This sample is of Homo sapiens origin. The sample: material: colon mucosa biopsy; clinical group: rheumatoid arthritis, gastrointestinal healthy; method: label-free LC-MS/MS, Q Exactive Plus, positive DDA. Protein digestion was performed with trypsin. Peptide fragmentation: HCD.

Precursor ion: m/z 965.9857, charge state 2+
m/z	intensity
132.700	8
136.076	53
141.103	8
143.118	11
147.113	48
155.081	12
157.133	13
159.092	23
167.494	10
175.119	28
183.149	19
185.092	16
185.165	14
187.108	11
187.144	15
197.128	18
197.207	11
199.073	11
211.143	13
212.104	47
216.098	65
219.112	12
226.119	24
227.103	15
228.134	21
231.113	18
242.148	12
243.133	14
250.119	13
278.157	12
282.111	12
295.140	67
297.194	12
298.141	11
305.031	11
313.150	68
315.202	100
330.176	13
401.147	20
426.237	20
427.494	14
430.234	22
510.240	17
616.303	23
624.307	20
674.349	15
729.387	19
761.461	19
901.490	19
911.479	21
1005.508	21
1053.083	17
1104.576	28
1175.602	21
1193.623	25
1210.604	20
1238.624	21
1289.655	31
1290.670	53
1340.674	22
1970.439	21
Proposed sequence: TNPSQLNAVEFLWDPAK at M+1
Probability: 0.85
Not ruled out: another sequence or form (0.15)
Share of listed intensity explained: 51%; Bonds covered: 11 of 16; Organism: Homo sapiens; Measured neutral mass: 1929.957 Da (M+1 peak)
Annotated peaks: 147.113 is y(1), 315.202 is y(3), 430.234 is y(4), 616.303 is y(5), 729.387 is y(6), 1005.508 is y(8), 1104.576 is y(9), 1175.602 is y(10), 1289.655 is y(11), 216.098 is b(2), 313.150 is b(3), 297.194 is y(3)-H2O, 199.073 is b(2)-NH3, 295.140 is b(3)-H2O, 510.240 is b(5)-H2O, 624.307 is b(6)-NH3, 185.092 is PS internal, 212.104 is NP internal, 228.134 is LN internal, 242.148 is QL internal, 426.237 is PSQL internal, 159.092 is Imm-W